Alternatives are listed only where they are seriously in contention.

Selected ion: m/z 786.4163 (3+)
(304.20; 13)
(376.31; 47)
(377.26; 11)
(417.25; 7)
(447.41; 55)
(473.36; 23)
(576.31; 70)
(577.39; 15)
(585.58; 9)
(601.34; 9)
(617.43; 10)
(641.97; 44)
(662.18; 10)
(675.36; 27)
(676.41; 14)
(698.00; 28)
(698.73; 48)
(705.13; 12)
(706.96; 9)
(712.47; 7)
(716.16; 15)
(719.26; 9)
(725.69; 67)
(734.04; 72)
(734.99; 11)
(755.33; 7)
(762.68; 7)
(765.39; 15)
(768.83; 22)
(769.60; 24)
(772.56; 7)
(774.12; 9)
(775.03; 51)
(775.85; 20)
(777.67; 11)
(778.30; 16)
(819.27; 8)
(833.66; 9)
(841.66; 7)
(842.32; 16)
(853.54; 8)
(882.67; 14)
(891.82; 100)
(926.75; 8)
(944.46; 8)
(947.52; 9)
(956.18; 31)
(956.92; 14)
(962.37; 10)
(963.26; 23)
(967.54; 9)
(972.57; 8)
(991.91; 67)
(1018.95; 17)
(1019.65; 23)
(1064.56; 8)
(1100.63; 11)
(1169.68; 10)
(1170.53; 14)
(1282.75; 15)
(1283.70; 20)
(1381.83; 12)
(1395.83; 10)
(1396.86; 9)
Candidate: (+229.16)-C(+57.02)LTTDFSDILATDVEAK(+229.16), probability 0.99
Modifications: a TMT 6/10/11-plex tag on the N-terminus, carbamidomethylation on C1 and a TMT 6/10/11-plex tag on K17
Formula: C97[13C]8H171N21[15N]2O35S
Calculated mass: 2356.2238 Da
Precursor mass error: +1.4 ppm
Cleavages seen: 9 of 16
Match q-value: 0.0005
Source protein: Nucleolar protein 58 (PAPYR_4660, A0ABQ8URK7)
Organism: Paratrimastix pyriformis
Order not fixed by the main ion series: C1-D5, S7-D8, T12-D13, V14-E15
Assigned peaks: 376.31 y1; 447.41 y2; 675.36 y4; 962.37 y7; 769.60 y12(2+); 967.54 b6; 1169.68 b8; 585.58 b8(2+); 1282.75 b9; 641.97 b9(2+); 1395.83 b10; 698.73 b10(2+); 734.04 b11(2+); 842.32 b13(2+); 956.18 b15(2+); 991.91 b16(2+); 772.56 y5-H2O; 944.46 y7-H2O; 882.67 b14-H2O(2+); 576.31 y3 or a3; 891.82 b14(2+) or y6; 377.26 y1 M+1; 676.41 y4 M+1; 1396.86 b10 M+1

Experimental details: Species: Paratrimastix pyriformis. The sample: material: cells; tmt channels: differential centrifugation subcellular fractions (LOPIT). The sample was digested using trypsin. MS instrument: Orbitrap Fusion | fragmentation: CID. The fragment scans are low resolution (about ±0.5 m/z).